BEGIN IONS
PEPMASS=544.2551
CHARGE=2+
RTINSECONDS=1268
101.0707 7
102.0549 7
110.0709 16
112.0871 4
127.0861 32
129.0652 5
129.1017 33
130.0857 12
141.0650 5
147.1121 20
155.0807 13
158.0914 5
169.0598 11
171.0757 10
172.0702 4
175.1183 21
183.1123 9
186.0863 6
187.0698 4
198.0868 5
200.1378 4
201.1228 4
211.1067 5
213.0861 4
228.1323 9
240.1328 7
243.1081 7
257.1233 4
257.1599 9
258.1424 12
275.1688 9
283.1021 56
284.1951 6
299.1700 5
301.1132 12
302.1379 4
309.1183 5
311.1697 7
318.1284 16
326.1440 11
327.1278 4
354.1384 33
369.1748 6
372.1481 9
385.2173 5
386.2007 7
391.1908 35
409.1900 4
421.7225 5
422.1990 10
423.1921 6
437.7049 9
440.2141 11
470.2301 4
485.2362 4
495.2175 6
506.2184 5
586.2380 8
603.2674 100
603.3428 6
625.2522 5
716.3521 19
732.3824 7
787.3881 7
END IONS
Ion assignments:
- 102.0549: a1
- 112.0871: R-NH3 immonium
- 158.0914: y1-NH3
- 169.0598: b2-H2O
- 172.0702: GN internal
- 175.1183: y1
- 186.0863: NA internal
- 187.0698: b2
- 213.0861: PD internal
- 243.1081: GNA internal
- 283.1021: b3-H2O
- 299.1700: NAL internal
- 301.1132: b3
- 302.1379: y5++
- 354.1384: b4-H2O
- 372.1481: b4
- 391.1908: y3
- 485.2362: b5
- 506.2184: y4
- 586.2380: y5-NH3
- 603.2674: y5
- 716.3521: y6
- 787.3881: y7
Leading candidate: EGNALPDSER
Reliability: 0.99
Not ruled out: none
Molecular formula: C43H70N14O19
Calculated monoisotopic mass: 1086.4942 Da
Mass error: +1.4 ppm
Intensity explained: 50%
Bonds covered: 7 of 9
Observed mass: 1086.496 Da
Order taken from the database: E1-G2, S8-E9

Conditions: Protease for the digest: trypsin. Tandem mass spectra were obtained on Q Exactive by means of HCD fragmentation.